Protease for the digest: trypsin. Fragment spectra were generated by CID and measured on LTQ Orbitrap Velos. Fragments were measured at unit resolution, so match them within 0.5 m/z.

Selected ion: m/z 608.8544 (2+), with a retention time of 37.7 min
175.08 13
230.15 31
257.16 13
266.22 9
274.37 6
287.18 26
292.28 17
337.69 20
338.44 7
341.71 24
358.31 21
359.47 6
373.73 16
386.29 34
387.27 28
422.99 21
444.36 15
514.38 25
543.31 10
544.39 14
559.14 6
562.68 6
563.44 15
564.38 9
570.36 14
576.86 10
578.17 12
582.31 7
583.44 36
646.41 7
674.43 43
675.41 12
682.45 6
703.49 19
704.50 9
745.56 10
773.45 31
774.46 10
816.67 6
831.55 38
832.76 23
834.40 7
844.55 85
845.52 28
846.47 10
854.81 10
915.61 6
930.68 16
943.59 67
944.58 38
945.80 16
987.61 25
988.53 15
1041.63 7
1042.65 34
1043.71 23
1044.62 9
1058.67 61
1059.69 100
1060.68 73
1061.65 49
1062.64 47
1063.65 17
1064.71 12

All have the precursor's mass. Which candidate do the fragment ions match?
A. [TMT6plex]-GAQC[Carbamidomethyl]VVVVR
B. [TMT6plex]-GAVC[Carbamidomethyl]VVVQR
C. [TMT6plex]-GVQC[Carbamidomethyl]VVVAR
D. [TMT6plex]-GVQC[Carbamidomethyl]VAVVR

Choice D, [TMT6plex]-GVQC[Carbamidomethyl]VAVVR. Matched b and y ion counts: 11 for A, 5 for B, 12 for C and 16 for D.

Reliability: near certain, 99%
Fragment matches: y1 at 175.08, y2 at 274.37, b1 at 287.18, a2 at 358.31, b2 at 386.29, y4 at 444.36, b3 at 514.38, y5 at 543.31, a4 at 646.41, b4 at 674.43, b4 M+1 at 675.41, y6 at 703.49, y6 M+1 at 704.50, b5 at 773.45, b5 M+1 at 774.46, y7 at 831.55, b6 at 844.55, b6 M+1 at 845.52, a7 at 915.61, y8 at 930.68, b7 at 943.59, b7 M+1 at 944.58, b8 at 1042.65, b8 M+1 at 1043.71